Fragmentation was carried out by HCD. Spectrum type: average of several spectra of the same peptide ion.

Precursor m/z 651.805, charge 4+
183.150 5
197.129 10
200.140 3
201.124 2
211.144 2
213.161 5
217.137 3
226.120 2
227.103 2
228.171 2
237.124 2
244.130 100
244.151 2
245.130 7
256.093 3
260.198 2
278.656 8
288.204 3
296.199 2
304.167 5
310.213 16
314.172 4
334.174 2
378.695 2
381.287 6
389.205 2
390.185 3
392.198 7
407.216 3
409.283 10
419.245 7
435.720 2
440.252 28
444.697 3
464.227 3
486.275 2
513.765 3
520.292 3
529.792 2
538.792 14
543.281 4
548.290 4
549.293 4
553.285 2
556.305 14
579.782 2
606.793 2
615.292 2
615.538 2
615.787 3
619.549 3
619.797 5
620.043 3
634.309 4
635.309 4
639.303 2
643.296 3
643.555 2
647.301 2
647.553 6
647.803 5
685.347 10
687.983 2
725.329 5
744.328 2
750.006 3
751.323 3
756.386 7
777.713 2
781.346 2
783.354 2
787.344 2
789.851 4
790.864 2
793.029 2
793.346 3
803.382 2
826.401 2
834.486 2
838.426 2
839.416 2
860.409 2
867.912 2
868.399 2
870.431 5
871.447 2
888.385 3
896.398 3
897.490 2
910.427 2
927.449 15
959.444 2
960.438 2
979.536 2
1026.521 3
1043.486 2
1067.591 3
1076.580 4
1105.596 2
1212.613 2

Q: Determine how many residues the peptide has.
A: The peptide is 21 residues long.

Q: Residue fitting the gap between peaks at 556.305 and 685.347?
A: The separation is 129.042, consistent with glutamate (E) at residue mass 129.043.

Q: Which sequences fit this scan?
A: KVEADC[Glutathione]RATLGEVGNAEHMLR, 0.99

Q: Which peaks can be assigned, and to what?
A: y2 +LR 288.204; y3 +M 419.245; y4 +H 556.305; y4++ 278.656; y5 +E 685.347; y6 +A 756.386; y6++ 378.695; y7 +N 870.431; y7++ 435.720; y8 +G 927.449; y8++ 464.227; y9 +V 1026.521; y9++ 513.765; y11++ +GE 606.793; y16+++ 687.983; y18+++ +AD 750.006; b2 +KV 228.171; b5 +EAD 543.281; b11++ 725.329; b12++ +E 789.851; b16++ 960.438; y5-H2O++ 334.174; y8-NH3 910.427; b2-NH3 211.144; b12-NH3++ 781.346; precursor-H2O++++ 647.301; precursor-NH3++++ 647.553; precursor-NH3++++ isotope 647.803; y7 isotope 871.447